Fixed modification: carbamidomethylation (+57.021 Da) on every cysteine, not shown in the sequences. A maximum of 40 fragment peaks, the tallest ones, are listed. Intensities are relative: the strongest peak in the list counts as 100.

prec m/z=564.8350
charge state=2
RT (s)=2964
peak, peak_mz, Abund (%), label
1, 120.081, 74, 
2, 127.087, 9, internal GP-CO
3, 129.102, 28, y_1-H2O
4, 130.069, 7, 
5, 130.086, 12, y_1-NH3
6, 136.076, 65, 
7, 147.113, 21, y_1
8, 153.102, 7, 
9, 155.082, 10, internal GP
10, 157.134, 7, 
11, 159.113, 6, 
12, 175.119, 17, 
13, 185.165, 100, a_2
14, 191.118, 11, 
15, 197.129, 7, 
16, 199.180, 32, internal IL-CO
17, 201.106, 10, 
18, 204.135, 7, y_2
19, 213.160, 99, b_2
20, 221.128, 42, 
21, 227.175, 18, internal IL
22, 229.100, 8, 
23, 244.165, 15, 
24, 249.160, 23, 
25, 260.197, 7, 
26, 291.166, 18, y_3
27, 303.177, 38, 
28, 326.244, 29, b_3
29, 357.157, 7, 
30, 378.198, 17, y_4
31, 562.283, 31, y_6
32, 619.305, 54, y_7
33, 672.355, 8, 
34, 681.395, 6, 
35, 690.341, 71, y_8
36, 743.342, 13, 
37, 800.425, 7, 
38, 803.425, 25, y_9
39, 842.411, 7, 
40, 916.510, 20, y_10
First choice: VILIAGPSSSGK
Confidence in the match: 0.99
Calculated monoisotopic mass: 1127.6550 Da
Backbone bonds with an ion: 9 of 11
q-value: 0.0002
Neutral mass: 1127.655 Da

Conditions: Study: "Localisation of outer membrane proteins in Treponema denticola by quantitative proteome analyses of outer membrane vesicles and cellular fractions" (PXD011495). Sample species: Treponema denticola ATCC 35405. Sample details: strain: ATCC 35405. Digestion: trypsin. Recorded on Q Exactive.